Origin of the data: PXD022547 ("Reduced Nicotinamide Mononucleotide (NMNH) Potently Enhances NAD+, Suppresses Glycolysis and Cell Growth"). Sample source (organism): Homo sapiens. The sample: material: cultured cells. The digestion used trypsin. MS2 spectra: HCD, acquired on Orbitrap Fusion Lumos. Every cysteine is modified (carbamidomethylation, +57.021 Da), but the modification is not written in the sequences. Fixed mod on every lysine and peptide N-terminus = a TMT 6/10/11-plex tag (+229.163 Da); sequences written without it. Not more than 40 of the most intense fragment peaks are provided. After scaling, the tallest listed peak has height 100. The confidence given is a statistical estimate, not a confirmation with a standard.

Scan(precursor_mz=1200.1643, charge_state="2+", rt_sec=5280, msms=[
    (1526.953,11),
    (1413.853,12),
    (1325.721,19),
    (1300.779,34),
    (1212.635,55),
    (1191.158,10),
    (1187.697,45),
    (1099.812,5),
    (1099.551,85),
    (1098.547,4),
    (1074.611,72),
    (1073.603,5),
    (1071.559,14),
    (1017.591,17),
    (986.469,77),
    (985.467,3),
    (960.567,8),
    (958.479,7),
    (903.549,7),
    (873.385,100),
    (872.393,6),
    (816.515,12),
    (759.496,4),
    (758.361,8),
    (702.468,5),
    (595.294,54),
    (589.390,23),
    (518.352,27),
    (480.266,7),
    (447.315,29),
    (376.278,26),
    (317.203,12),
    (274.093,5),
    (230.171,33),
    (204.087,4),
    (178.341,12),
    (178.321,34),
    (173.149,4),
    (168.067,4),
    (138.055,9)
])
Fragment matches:
873.385,b5
1099.551,b7
986.469,b6
1074.611,y11
1212.635,b8
595.294,b3
1187.697,y12
1300.779,y13
230.171,whole tag
447.315,y2
518.352,y3
376.278,y1
589.390,y4
1325.721,b9
1017.591,y10
1071.559,a7
816.515,y7
317.203,b1
1413.853,y14
1526.953,y15
1191.158,precursor-H2O++
758.361,b4
960.567,y9
958.479,a6
480.266,b2
903.549,y8
702.468,y5
759.496,y6
Peptide candidates:
#1 SYDYDLIIIGGGSGGLAAAK (prob. 99%)
Modifications: only the fixed ones; Monoisotopic mass: 2398.3150 Da; Cleavages seen: 19 of 19; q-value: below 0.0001; Protein: Thioredoxin reductase 1, cytoplasmic (TXNRD1, Q16881); Residues: 160-179; Organism: Homo sapiens; Measured neutral mass: 2398.314 Da; Residues whose order the peaks leave open: none